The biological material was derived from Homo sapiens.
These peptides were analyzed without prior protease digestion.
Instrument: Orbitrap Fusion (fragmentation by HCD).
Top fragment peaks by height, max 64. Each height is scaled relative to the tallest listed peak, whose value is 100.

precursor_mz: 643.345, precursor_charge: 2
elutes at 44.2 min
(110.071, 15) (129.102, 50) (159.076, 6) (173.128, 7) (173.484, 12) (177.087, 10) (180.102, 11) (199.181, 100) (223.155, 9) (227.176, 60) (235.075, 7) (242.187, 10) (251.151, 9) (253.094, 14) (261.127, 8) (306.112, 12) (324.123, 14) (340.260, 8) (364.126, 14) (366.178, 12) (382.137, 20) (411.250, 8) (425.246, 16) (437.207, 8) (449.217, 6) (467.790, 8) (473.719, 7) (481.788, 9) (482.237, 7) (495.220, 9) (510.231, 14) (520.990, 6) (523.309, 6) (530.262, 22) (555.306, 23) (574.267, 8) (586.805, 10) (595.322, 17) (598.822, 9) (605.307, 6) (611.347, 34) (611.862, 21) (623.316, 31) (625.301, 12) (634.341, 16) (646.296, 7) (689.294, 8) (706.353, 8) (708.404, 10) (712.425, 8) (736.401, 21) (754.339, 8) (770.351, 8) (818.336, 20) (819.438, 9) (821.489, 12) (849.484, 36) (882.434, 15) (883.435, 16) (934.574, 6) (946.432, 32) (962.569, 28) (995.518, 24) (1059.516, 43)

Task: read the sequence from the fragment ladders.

Precursor at m/z 643.345 and 2+, hence neutral mass 1284.675 Da.

The y ladder begins at 19.018 (water plus a proton) and is read from the C-terminus:
y2 177.087: +158.069 = maybe A + S, or G + T; order not shown
y3 324.123: +147.036 = M(+15.99)
y4 437.207: +113.084 = L/I
y5 574.267: +137.060 = H
y6 689.294: +115.027 = D
y7 818.336: +129.042 = E
y8 946.432: +128.096 = K
y9 1059.516: +113.084 = L/I
Last y ion to whole peptide (MH+): 226.17 = tentatively L/I + L/I

b ladder, starting at 1.007 for a proton, read from the N-terminus:
b2 227.176: +226.169 = tentatively L/I + L/I
b3 340.260: +113.084 = L/I
b 712.425: +372.165 = tentatively W + W
b 849.484: +137.059 = H
b 962.569: +113.085 = L/I
From the end of the b ladder to the whole peptide (MH+, less water): 305.10 = a gap that this step does not resolve

These singly charged ions give only part of the sequence: [226.169]LKEDHLM(+15.99)[158.069]. Read L as L or I.

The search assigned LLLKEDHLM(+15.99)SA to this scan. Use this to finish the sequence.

LL weighs 226.168, for the gap of 226.169.
SA weighs 158.069, for the gap of 158.069.
The whole peptide comes to 1284.675 Da, against 1284.675 measured.

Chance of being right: 99%
Fragment matches:
- immonium H, 110.07
- y2-18, 159.08
- y2, 177.09
- a2, 199.18
- internal-HL-28, 223.16
- b2, 227.18
- internal-M(+15.99)S, 235.08
- internal-LK, 242.19
- internal-HL, 251.15
- internal-DH, 253.09
- internal-LM(+15.99), 261.13
- y3-18, 306.11
- y3, 324.12
- b3, 340.26
- internal-EDH-18, 364.13
- internal-DHL, 366.18
- internal-EDH, 382.14
- b7^2, 425.25
- y4, 437.21
- y8^2, 473.72
- b8^2, 481.79
- internal-EDHL, 495.22
- internal-KEDH, 510.23
- y9^2, 530.26
- b9^2, 555.31
- y5, 574.27
- y10^2, 586.81
- b10^2, 598.82
- precursor-64^2, 611.35
- precursor-18^2, 634.34
- y6, 689.29
- b6, 712.43
- y7-64, 754.34
- y7, 818.34
- a7, 821.49
- b7, 849.48
- y8-64, 882.43
- y8-64 M+1, 883.44
- a8, 934.57
- y8, 946.43
- b8, 962.57
- y9-64, 995.52
- y9, 1059.52